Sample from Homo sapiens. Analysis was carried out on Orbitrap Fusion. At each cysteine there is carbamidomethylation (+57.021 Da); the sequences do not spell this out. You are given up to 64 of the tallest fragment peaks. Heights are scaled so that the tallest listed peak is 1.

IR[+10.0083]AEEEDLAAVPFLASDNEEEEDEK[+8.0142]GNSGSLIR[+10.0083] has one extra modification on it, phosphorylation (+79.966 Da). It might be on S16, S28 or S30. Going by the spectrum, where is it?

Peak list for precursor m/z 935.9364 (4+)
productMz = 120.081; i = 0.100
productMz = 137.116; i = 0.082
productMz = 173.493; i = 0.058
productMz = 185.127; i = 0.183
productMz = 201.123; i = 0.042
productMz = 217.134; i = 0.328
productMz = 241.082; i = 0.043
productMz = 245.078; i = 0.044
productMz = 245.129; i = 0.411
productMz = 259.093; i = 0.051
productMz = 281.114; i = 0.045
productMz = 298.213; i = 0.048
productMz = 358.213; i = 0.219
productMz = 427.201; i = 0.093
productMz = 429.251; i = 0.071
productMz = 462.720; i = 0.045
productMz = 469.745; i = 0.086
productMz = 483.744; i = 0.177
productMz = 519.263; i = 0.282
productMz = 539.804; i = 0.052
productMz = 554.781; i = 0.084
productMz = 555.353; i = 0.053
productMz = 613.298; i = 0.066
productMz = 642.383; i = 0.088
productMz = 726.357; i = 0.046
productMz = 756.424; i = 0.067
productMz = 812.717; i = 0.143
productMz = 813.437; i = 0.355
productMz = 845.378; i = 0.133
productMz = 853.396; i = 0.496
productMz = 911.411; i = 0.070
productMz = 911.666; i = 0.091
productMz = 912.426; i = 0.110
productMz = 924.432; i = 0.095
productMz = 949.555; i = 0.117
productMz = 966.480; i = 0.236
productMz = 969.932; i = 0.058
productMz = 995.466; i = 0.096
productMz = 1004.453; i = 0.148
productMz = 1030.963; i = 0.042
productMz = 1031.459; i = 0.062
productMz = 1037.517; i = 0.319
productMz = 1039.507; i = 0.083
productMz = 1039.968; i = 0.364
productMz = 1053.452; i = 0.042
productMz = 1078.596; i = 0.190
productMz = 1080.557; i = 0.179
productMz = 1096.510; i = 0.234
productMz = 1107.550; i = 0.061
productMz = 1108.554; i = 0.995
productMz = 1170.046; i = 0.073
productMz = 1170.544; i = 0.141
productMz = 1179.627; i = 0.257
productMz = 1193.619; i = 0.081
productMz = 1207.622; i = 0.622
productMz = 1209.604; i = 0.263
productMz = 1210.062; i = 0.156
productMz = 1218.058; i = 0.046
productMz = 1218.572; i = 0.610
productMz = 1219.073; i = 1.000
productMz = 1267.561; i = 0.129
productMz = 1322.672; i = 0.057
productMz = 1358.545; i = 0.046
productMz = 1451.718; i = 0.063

Modification site S16, peptide IR[+10.0083]AEEEDLAAVPFLAS[+79.9663]DNEEEEDEK[+8.0142]GNSGSLIR[+10.0083]. y16 2+ at 912.426, y9 at 949.555 and y10 at 1078.596 will fit S16 but will not fit S28. Modification at S16 explains y16 2+ at 912.426, y9 at 949.555 and y10 at 1078.596; modification at S30 does not.

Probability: 99%
What each peak is: {"immonium F": 120.081, "y1": 185.127, "int. SL": 201.123, "int. PF-CO": 217.134, "int. EE-H2O": 241.082, "int. ED": 245.078, "int. PF": 245.129, "int. EE": 259.093, "y2": 298.213, "int. PFL": 358.213, "b7 2+": 427.201, "int. PFLA": 429.251, "b8 2+": 483.744, "b9 2+": 519.263, "y10 2+": 539.804, "b10 2+": 554.781, "y5": 555.353, "y6": 642.383, "y7": 756.424, "y22 3+": 845.378, "b7": 853.396, "y16 2+": 912.426, "y9": 949.555, "b8": 966.480, "y17 2+": 969.932, "y18-H3PO4 2+": 1004.453, "b9": 1037.517, "y19-H3PO4 2+": 1039.968, "y10": 1078.596, "a10": 1080.557, "b10": 1108.554, "y21-H3PO4 2+": 1170.046, "y21-H3PO4 2+ iso1": 1170.544, "a11": 1179.627, "y11": 1193.619, "b11": 1207.622, "y22-H3PO4 2+": 1218.572, "y22-H3PO4 2+ iso1": 1219.073, "y22 2+": 1267.561, "y12": 1322.672}